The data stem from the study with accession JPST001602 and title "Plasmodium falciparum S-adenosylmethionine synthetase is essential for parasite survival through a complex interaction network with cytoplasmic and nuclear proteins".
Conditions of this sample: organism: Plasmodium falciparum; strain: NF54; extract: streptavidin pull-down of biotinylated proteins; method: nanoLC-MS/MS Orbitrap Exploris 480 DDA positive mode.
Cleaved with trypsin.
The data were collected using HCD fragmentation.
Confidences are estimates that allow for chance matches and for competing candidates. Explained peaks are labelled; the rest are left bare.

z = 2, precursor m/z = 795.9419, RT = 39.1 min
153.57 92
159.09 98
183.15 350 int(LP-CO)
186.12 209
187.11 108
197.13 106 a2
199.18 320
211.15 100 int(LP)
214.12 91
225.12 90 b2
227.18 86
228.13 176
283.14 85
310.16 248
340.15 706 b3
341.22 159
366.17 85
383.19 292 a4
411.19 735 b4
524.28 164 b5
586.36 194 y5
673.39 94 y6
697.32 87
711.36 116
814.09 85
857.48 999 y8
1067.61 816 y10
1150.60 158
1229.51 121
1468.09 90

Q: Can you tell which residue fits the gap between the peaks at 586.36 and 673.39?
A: Delta = 87.03; match: serine (S) (residue mass 87.03).

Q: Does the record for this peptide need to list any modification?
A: Yes. Reportable: cyclisation to pyroglutamate on the N-terminus.

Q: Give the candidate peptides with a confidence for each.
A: [Gln->pyro-Glu]-QLDALPIPSSPTLQK
P(correct): 0.99
Runners-up: -

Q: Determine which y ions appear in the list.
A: y5, y6, y8 and y10.

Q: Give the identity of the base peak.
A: The ion observed at m/z 857.48 is y8. It represents the last 8 residues (PSSPTLQK), charge 1+.

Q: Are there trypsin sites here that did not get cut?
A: Zero missed sites.

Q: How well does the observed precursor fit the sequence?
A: The deviation from the calculated m/z of 795.9405 is +1.7 ppm.